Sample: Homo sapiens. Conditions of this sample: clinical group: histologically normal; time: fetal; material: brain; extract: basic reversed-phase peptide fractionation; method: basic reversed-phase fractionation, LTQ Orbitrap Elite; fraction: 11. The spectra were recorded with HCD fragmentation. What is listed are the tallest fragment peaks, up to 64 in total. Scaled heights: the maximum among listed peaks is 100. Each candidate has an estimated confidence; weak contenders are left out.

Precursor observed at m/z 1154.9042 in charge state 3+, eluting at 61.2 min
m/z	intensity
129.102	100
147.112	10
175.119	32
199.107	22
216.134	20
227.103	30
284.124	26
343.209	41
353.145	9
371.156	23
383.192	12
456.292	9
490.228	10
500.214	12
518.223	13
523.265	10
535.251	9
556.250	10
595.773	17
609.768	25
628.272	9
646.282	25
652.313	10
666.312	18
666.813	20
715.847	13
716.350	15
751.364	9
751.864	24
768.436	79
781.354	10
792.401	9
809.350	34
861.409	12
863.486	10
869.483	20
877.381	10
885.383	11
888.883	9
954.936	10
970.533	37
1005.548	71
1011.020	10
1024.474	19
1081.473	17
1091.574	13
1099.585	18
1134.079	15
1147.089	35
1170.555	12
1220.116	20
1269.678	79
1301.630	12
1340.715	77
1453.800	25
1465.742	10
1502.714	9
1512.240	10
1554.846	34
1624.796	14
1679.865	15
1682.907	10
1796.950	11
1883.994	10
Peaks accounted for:
175.12: y1
343.21: y3
456.29: y4
768.44: y7
869.48: y8
970.53: y9
1269.68: y12
1340.72: y13
1453.80: y14
1554.85: y15
1682.91: y16
1796.95: y17
1883.99: y18
1011.02: y19^2
1220.12: y23^2
216.13: b2
861.41: b8
1024.47: b9
954.94: b17^2
1502.71: y28-NH3^2
199.11: b2-NH3
781.35: b14-H2O^2
227.10: internal PE
284.12: internal PEG
371.16: internal PEGS
518.22: internal PEGSF
556.25: internal PASYH
646.28: internal PEGSFQ
Ranked matches: {"SKPEGSFQYPASYHSNQTLALGETTPSQLPAR": 0.98}
PTMs: none | Calculated monoisotopic mass: 3461.6852 Da | Precursor error: +1.6 ppm | Explained intensity: 52% | Bonds covered: 17 of 31 | Protein: Catenin delta-2 (CTNND2, Q9UQB3) | Protein positions: 160-191 | Observed mass: 3461.691 Da | Order not fixed by the main ion series: S1-K2, P3-Q8, P10-Y13, L21-E23, P26-Q28, P30-A31